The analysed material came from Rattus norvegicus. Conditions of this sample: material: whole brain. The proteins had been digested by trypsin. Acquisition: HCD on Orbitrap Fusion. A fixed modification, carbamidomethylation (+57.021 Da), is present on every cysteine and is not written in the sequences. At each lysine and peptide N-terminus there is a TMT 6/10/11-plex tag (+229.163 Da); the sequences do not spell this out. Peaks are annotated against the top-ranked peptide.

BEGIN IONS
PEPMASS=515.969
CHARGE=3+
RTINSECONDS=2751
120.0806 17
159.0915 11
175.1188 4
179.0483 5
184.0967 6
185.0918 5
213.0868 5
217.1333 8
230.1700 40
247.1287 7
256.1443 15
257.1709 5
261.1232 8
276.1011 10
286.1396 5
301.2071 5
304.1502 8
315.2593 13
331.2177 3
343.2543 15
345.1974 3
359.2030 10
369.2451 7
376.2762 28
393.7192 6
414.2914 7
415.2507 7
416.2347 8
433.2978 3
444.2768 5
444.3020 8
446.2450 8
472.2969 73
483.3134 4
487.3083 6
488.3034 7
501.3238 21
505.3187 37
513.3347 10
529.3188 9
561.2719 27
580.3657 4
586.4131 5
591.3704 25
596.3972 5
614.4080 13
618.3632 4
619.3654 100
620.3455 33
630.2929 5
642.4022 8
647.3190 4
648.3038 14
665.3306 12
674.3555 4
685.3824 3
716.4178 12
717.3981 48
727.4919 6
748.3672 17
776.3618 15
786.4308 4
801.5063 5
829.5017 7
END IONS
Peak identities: y1 +K 376.2762; y2 +E 505.3187; y3 +D 620.3455; y4 +P 717.3981; y4(2+) 359.2030; b1 +I 343.2543; b2 +E 472.2969; b3 +F 619.3654; b4 +P 716.4178; b5 +L 829.5017; y2-H2O 487.3083; a1 315.2593; a2 444.3020; a3 591.3704; a5 801.5063; internal-PD-CO 185.0918; internal-PD 213.0868; imm. F 120.0806; cleaved tag 230.1700
Ranked matches:
1) IEFPLPDEK (very high, 99%)
Backbone bonds with an ion: 8 of 8
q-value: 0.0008
Observed mass: 1544.885 Da
Order not shown by the fragments: none